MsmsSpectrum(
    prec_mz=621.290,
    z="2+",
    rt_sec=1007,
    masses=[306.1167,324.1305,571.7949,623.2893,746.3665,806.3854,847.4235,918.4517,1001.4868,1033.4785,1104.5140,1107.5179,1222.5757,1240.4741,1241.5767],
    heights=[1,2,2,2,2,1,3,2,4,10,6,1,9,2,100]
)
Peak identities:
| m/z | ion |
|---|---|
| 746.3665 | y(6) |
| 918.4517 | y(8) +AT |
| 1033.4785 | y(9) +D |
| 1104.5140 | y(10) +A |
| 324.1305 | b(3) +HAD |
| 306.1167 | b(3)-H2O |
| 1241.5767 | precursor |
Peptide matches: {"HADATDEDVLR": "99%"}
PTMs: none; Formula: C50H80N16O21; Monoisotopic mass: 1240.5684 Da; Bond coverage: 4 of 10; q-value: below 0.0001; Precursor neutral mass: 1240.565 Da; Stretches of unproven order: A4-T5, D6-R11

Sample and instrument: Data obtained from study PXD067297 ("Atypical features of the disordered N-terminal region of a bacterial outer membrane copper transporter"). The sample was prepared from Caulobacter vibrioides NA1000. Experimental condition: strain: NA1000; medium: PYE. The proteins were cleaved with trypsin. Note that the instrument was timsTOF Pro.